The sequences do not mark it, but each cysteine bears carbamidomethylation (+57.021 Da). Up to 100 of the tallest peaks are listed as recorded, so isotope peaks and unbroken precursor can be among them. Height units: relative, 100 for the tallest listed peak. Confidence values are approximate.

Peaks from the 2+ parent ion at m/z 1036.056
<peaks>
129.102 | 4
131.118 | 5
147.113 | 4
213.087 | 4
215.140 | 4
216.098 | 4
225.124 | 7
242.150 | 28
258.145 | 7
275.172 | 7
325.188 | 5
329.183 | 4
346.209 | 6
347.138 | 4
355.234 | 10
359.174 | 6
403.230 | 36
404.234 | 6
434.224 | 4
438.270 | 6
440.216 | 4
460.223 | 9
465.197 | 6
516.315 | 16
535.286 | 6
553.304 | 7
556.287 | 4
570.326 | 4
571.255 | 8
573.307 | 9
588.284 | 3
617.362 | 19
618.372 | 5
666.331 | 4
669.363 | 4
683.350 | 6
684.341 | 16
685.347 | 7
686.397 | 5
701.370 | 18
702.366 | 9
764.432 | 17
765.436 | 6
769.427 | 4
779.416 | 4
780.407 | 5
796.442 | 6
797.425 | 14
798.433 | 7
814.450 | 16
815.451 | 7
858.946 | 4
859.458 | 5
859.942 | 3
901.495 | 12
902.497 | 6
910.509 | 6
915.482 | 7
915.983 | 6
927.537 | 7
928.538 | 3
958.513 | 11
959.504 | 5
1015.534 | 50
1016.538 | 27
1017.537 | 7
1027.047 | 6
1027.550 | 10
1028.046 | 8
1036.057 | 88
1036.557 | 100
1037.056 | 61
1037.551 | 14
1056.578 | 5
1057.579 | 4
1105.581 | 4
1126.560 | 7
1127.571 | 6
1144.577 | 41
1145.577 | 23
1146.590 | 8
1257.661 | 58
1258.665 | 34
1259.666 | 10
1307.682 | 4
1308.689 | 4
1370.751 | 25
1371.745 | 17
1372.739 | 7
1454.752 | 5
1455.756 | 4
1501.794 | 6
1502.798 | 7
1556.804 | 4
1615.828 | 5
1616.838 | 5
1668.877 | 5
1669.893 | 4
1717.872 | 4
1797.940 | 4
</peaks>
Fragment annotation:
* 147.113 = y1
* 275.172 = y2
* 346.209 = y3
* 403.230 = y4
* 516.315 = y5
* 617.362 = y6
* 764.432 = y7
* 901.495 = y8
* 958.513 = y9
* 1015.534 = y10
* 1144.577 = y11
* 1257.661 = y12
* 1370.751 = y13
* 1501.794 = y14
* 1615.828 = y15
* 858.946 = y16++
* 915.482 = y17++
* 242.150 = b2
* 355.234 = b3
* 570.326 = b5
* 701.370 = b6
* 814.450 = b7
* 927.537 = b8
* 1056.578 = b9
* 1307.682 = b12
* 1454.752 = b13
* 1668.877 = b15
* 129.102 = y1-H2O
* 258.145 = y2-NH3
* 329.183 = y3-NH3
* 1126.560 = y11-H2O
* 225.124 = b2-NH3
* 438.270 = b4-H2O
* 553.304 = b5-NH3
* 683.350 = b6-H2O
* 684.341 = b6-NH3
* 796.442 = b7-H2O
* 797.425 = b7-NH3
* 910.509 = b8-NH3
* 1027.047 = precursor-H2O++
* 1027.550 = precursor-NH3++
* 1036.057 = precursor++
* 215.140 = int LT
* 216.098 = int TN
* 347.138 = int TNM
* 359.174 = int NMI
* 460.223 = int LTNM
* 404.234 = y4 isotope
* 685.347 = b6-NH3 isotope
* 765.436 = y7 isotope
* 798.433 = b7-NH3 isotope
* 815.451 = b7 isotope
* 902.497 = y8 isotope
* 915.983 = y17++ isotope
* 928.538 = b8 isotope
* 1016.538 = y10 isotope
* 1017.537 = y10 2nd isotope
* 1028.046 = precursor-NH3++ isotope
* 1036.557 = precursor++ isotope
* 1037.056 = precursor++ 2nd isotope
* 1037.551 = precursor++ 3rd isotope
* 1057.579 = b9 isotope
* 1127.571 = y11-H2O isotope
* 1145.577 = y11 isotope
* 1146.590 = y11 2nd isotope
* 1258.665 = y12 isotope
* 1259.666 = y12 2nd isotope
* 1308.689 = b12 isotope
* 1371.745 = y13 isotope
* 1372.739 = y13 2nd isotope
* 1455.756 = b13 isotope
* 1502.798 = y14 isotope
* 1616.838 = y15 isotope
* 1669.893 = b15 isotope
Proposed sequence: LQLTNMIIEGGHFTLGAQK
Match confidence: 99%
PTMs: none | Monoisotopic mass: 2070.0932 Da | Protein: Chromodomain-helicase-DNA-binding protein 1-like (CHD1L, Q86WJ1) | Location: 487-505 | Species: Homo sapiens | Precursor neutral mass: 2070.097 Da | Residues whose order the peaks leave open: L1-Q2

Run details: Material from Homo sapiens was analysed. Protein digestion was performed with trypsin. Fragmented by HCD.